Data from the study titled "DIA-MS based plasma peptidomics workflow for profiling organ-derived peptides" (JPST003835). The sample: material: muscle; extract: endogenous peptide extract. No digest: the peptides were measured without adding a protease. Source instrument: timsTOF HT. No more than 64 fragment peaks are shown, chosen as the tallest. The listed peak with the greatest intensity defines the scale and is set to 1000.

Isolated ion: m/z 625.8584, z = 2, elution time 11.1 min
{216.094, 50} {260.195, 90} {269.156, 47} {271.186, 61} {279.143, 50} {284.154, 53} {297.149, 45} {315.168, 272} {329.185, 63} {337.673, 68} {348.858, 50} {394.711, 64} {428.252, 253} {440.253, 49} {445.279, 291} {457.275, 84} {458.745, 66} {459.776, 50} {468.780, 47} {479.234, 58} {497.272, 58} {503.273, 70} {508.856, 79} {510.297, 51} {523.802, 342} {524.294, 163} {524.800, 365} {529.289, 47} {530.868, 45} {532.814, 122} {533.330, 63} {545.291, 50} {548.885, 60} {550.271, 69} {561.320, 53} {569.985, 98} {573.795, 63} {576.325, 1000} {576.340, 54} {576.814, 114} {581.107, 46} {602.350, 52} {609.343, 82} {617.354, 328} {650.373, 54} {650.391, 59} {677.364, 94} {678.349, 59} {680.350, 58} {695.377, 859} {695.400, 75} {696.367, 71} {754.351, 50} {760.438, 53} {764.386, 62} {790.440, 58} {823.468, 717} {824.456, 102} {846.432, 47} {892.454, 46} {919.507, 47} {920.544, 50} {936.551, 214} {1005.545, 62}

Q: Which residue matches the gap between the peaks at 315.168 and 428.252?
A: Here the gap is 113.084, a match for leucine or isoleucine (L/I) with its residue mass of 113.084.

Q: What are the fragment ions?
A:
mz,ion
260.195,y2
315.168,b3
329.185,internal-SQI
428.252,b4
445.279,y4
457.275,internal-SQIK
459.776,y8-H2O^2+
468.780,y8^2+
523.802,y9-H2O^2+
524.294,y9-NH3^2+
532.814,y9^2+
576.325,y10^2+
617.354,precursor-NH3^2+
677.364,y6-H2O
678.349,y6-NH3
695.377,y6
823.468,y7
846.432,b8-NH3
936.551,y8

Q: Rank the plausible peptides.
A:
1) VSQIKSYGQLK (prob. 99%)

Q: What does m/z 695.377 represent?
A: The ion y6 accounts for m/z 695.377: the last 6 residues (SYGQLK), charge 1+.

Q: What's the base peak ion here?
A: It is y10^2+ at m/z 576.325: the last 10 residues (SQIKSYGQLK), charge 2+.

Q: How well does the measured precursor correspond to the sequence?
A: Computed m/z 625.8588, giving -0.6 ppm error.